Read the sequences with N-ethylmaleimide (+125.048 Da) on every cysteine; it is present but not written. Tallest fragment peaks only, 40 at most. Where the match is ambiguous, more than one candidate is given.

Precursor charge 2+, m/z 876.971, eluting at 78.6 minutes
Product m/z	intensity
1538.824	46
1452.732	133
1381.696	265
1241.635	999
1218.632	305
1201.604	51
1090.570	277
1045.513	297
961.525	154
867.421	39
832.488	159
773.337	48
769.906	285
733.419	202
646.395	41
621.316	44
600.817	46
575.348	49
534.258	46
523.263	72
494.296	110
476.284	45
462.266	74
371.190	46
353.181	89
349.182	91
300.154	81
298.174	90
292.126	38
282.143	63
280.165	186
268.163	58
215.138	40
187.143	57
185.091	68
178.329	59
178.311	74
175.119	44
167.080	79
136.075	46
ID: TLPSLPVPTLEETAER (90%)
Mods: none
Explained intensity: 44%
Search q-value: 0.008
Order not fixed by the main ion series: T1-L2, P3-L5, P6-V7, P8-E15
Fragment matches: y1 = 175.119, a2 = 187.143, b2 = 215.138, LPS-H2O internal = 280.165, LPS internal = 298.174, b5-H2O = 494.296, y9 2+ = 523.263, y11 2+ = 621.316, y14 2+ = 769.906, y9 = 1045.513, y11 = 1241.635

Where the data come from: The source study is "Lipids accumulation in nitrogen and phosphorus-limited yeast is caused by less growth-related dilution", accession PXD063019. The study's record names Yarrowia lipolytica and Rhodotorula toruloides. The sample: strain: IFO0880; material: cells; method: label-free data-dependent acquisition, Orbitrap Fusion Lumos. The protein sample was treated with trypsin for digestion. Which fragmentation method? HCD.